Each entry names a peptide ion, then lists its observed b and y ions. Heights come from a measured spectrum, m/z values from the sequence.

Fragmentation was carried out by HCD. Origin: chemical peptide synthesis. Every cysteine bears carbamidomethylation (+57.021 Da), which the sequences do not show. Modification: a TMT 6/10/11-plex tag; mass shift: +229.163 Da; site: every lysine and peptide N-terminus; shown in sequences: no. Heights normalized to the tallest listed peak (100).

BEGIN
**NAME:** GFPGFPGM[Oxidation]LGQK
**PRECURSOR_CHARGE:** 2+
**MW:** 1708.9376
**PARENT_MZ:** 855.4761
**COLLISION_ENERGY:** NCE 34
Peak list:
picco 287.192: 33 "b1"
picco 376.276: 26 "y1"
picco 434.260: 100 "b2"
picco 488.278: 7 "y7^2+"
picco 504.334: 7 "y2"
picco 531.313: 5 "b3"
picco 561.356: 26 "y3"
picco 588.334: 18 "b4"
picco 638.850: 8 "y10^2+"
picco 674.440: 13 "y4"
picco 712.384: 2 "y11^2+"
picco 735.403: 48 "b5"
picco 878.497: 2 "y6"
picco 889.477: 3 "b7"
picco 975.549: 23 "y7"
picco 1036.512: 2 "b8"
picco 1122.618: 2 "y8"
picco 1276.692: 13 "y10"
END

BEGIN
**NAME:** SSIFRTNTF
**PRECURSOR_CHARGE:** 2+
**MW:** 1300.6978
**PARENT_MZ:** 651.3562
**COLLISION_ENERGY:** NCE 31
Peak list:
picco 166.086: 21 "y1"
picco 267.134: 41 "y2"
picco 317.202: 44 "b1"
picco 381.177: 4 "y3"
picco 404.234: 39 "b2"
picco 410.748: 61 "b5^2+"
picco 461.271: 16 "b6^2+"
picco 482.225: 4 "y4"
picco 517.318: 100 "b3"
picco 518.293: 46 "b7^2+"
picco 568.817: 74 "b8^2+"
picco 638.326: 14 "y5"
picco 664.387: 76 "b4"
picco 785.394: 23 "y6"
picco 898.478: 17 "y7"
picco 921.536: 3 "b6"
picco 985.510: 42 "y8"
END

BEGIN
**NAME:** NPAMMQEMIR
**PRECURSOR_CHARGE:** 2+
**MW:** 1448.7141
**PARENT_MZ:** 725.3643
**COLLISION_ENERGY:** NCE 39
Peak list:
picco 175.119: 44 "y1"
picco 288.203: 7 "y2"
picco 344.213: 100 "b1"
picco 419.243: 22 "y3"
picco 441.266: 7 "b2"
picco 512.303: 25 "b3"
picco 548.286: 4 "y4"
picco 643.344: 45 "b4"
picco 774.384: 20 "b5"
picco 807.385: 8 "y6"
picco 902.443: 14 "b6"
picco 938.426: 17 "y7"
picco 1009.463: 12 "y8"
picco 1031.485: 29 "b7"
picco 1106.516: 88 "y9"
picco 1162.526: 11 "b8"
END

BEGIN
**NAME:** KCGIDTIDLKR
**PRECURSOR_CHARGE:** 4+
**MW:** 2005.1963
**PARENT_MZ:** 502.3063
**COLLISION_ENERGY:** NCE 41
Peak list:
picco 175.119: 55 "y1"
picco 266.692: 3 "y2^2+"
picco 294.218: 6 "b1^2+"
picco 323.234: 100 "y3^2+"
picco 374.233: 6 "b2^2+"
picco 380.748: 4 "y4^2+"
picco 402.744: 20 "b3^2+"
picco 437.290: 3 "y5^2+"
picco 459.286: 11 "b4^2+"
picco 487.813: 43 "y6^2+"
picco 516.799: 97 "b5^2+"
picco 567.323: 29 "b6^2+"
picco 601.869: 5 "y8^2+"
picco 623.865: 3 "b7^2+"
picco 630.380: 5 "y9^2+"
picco 645.461: 5 "y3"
picco 681.379: 46 "b8^2+"
picco 710.395: 9 "y10^2+"
picco 804.480: 3 "b3"
picco 974.620: 4 "y6"
picco 1032.591: 2 "b5"
picco 1419.783: 2 "y10"
END

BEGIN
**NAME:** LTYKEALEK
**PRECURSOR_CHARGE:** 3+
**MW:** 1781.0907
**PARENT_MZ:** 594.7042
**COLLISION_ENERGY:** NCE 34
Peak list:
picco 343.254: 64 "b1"
picco 376.276: 62 "y1"
picco 444.302: 23 "b2"
picco 482.815: 33 "b4^2+"
picco 505.318: 46 "y2"
picco 547.337: 100 "b5^2+"
picco 582.855: 73 "b6^2+"
picco 588.374: 36 "y6^2+"
picco 607.365: 9 "b3"
picco 618.402: 36 "y3"
picco 639.397: 37 "b7^2+"
picco 669.905: 30 "y7^2+"
picco 689.440: 41 "y4"
picco 703.918: 39 "b8^2+"
picco 720.429: 90 "y8^2+"
picco 818.482: 19 "y5"
picco 1164.703: 2 "b6"
END

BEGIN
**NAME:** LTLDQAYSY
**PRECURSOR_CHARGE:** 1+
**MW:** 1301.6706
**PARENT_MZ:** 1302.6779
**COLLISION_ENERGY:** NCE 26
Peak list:
picco 343.254: 13 "b1"
picco 444.302: 15 "b2"
picco 557.386: 20 "b3"
picco 672.413: 100 "b4"
picco 800.472: 50 "b5"
picco 871.509: 85 "b6"
picco 960.431: 3 "y8"
picco 1034.572: 84 "b7"
picco 1121.604: 47 "b8"
END

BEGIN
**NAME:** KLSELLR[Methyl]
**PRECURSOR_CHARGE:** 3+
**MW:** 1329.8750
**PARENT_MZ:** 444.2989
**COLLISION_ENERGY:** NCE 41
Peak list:
picco 189.135: 100 "y1"
picco 294.218: 11 "b1^2+"
picco 302.219: 6 "y2"
picco 350.760: 9 "b2^2+"
picco 394.276: 23 "b3^2+"
picco 415.303: 19 "y3"
picco 458.797: 85 "b4^2+"
picco 515.339: 22 "b5^2+"
picco 544.345: 5 "y4"
picco 571.881: 5 "b6^2+"
picco 631.377: 19 "y5"
picco 700.512: 2 "b2"
picco 744.461: 19 "y6"
picco 916.587: 6 "b4"
END